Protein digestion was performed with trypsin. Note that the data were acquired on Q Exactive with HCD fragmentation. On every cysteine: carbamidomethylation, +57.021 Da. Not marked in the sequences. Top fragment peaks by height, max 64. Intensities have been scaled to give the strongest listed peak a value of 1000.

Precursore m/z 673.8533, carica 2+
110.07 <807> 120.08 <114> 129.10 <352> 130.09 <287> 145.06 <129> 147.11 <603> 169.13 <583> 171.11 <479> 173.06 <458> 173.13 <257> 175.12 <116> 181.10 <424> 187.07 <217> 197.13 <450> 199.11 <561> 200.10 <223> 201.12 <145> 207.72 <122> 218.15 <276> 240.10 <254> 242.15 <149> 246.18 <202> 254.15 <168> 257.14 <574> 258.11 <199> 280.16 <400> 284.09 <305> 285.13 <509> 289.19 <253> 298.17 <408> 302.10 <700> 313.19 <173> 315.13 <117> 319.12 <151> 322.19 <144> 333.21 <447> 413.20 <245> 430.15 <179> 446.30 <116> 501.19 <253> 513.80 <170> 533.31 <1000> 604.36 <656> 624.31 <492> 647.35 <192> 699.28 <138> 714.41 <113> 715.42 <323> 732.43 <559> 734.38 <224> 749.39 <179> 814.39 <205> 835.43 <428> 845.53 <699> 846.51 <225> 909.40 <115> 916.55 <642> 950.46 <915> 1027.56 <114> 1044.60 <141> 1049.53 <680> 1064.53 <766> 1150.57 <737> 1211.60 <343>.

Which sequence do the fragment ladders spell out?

The precursor, m/z 673.8533 with charge state 2+, has neutral mass 1345.692 Da.

y ladder, read from the C-terminal end, beginning with water plus a proton (19.018):
y1 147.11: +128.09 = K
y2 218.15: +71.04 = A
y3 289.19: +71.04 = A
y5 533.31: +244.12 = possibly F + P, or L/I + M
y6 647.35: +114.04 = N
y7 734.38: +87.03 = S
y8 835.43: +101.05 = T
y9 950.46: +115.03 = D
y10 1049.53: +99.07 = V
y11 1150.57: +101.04 = T
Delta mass, final y ion to intact peptide (MH+): 196.13 = possibly P + V

Start at 1.007 (a proton) and follow the b series from the N-terminus:
b2 197.13: +196.12 = possibly P + V
b3 298.17: +101.04 = T
b? 814.39: +516.22 = unidentified residues

Together the steps give [gap 196.12]TVDTSN[gap 244.12]AAK, with each open stretch written as its mass.

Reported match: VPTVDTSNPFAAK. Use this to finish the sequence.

196.12 Da is VP, whose residues add up to 196.121.
244.12 Da is PF, whose residues add up to 244.121.
Total: 1345.688 Da calculated, 1345.692 Da from the precursor.

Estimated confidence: 0.99
Fragment ions: F immonium (120.08), y1-H2O (129.10), y1-NH3 (130.09), y1 (147.11), a2 (169.13), b2 (197.13), y2-NH3 (201.12), y2 (218.15), b3-H2O (280.16), y3 (289.19), b3 (298.17), PTVD internal (413.20), y5 (533.31), y12²⁺ (624.31), y6 (647.35), y7 (734.38), b8 (814.39), y8 (835.43), y9 (950.46), y10 (1049.53), y11 (1150.57)